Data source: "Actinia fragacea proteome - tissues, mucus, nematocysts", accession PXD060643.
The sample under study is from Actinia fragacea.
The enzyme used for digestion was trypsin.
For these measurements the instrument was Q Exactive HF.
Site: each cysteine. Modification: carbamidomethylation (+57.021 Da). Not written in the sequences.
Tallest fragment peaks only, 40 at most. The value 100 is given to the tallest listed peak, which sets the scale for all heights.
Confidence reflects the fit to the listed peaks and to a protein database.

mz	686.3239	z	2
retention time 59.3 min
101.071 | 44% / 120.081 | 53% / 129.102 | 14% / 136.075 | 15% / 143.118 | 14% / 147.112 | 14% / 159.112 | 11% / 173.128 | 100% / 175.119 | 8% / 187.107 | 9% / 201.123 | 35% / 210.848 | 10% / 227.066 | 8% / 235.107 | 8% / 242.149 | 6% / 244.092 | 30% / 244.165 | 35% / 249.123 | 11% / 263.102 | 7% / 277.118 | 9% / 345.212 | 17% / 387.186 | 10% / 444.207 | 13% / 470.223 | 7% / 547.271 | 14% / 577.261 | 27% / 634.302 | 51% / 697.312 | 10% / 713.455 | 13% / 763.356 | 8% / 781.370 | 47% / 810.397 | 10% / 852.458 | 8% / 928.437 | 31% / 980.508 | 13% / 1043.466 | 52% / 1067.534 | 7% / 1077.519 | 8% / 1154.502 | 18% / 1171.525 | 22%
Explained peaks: 147.112 (y_1), 244.165 (y_2), 345.212 (y_3), 547.271 (y_5), 634.302 (y_6), 781.370 (y_7), 928.437 (y_8), 1043.466 (y_9), 1171.525 (y_10), 201.123 (b_2), 444.207 (b_4), 129.102 (y_1-H2O), 763.356 (y_7-H2O), 1154.502 (y_10-NH3), 577.261 (y_10-H2O^2), 173.128 (a_2), 235.107 (internal-FS), 242.149 (internal-LQ), 244.092 (internal-QD), 263.102 (internal-DF), 101.071 (immonium Q), 120.081 (immonium F)
Possible peptides:
1. SLQDFFSSDTPK | 0.99
Precursor mass error: -1.6 ppm
Share of listed intensity explained: 78%
Cleavages seen: 9 of 11
Protein: Major antigen-like (LOC116302485, A0A6P8ILG1)
Location: 2791-2802
Measured neutral mass: 1370.633 Da